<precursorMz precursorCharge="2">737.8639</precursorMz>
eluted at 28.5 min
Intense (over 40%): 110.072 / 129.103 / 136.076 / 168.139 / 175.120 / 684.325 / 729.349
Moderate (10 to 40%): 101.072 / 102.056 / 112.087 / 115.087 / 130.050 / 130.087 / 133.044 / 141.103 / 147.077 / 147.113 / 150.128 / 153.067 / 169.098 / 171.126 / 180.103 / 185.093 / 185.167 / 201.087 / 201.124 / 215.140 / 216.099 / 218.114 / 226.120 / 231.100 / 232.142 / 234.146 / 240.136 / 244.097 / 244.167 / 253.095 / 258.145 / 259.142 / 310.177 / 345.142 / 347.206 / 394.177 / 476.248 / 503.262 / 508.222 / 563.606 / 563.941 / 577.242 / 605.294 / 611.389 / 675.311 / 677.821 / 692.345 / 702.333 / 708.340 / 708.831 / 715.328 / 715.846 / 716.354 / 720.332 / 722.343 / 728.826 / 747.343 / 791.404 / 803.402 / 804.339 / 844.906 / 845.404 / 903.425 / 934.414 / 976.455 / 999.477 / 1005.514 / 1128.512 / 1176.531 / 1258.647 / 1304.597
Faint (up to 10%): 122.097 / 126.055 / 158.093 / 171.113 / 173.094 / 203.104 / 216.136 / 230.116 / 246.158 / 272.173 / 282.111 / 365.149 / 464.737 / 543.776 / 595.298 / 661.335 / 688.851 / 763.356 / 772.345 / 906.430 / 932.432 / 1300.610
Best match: R[Methyl]QLEEAEEEATR
Assignment confidence: 0.75
Precursor neutral mass: 1473.713 Da
Peak annotations: 175.12 -> y1, 347.21 -> y3, 476.25 -> y4, 605.29 -> y5, 934.41 -> y8, 1176.53 -> y10, 1304.60 -> y11, 999.48 -> b8, 1128.51 -> b9, 1300.61 -> b11, 158.09 -> y1-17, 259.14 -> y2-17, 394.18 -> y7-18^2+, 729.35 -> parent-17^2+, 101.07 -> imm. Q, 102.06 -> imm. E, 112.09 -> imm. R-17

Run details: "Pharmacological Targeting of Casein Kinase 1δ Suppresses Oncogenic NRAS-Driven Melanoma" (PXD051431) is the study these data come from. The sample is from Homo sapiens. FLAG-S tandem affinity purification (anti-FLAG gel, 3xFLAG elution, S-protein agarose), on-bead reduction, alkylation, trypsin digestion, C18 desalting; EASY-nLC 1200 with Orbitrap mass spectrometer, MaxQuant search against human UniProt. Experimental condition: strain: SK-MEL-103; material: cells; treatment: bait: FLAG-S-NRAS Q61R; extract: tandem affinity purification (anti-FLAG then S-protein). Proteolysis was carried out with trypsin. The fragmentation method was HCD, and the measurements were made on Q Exactive.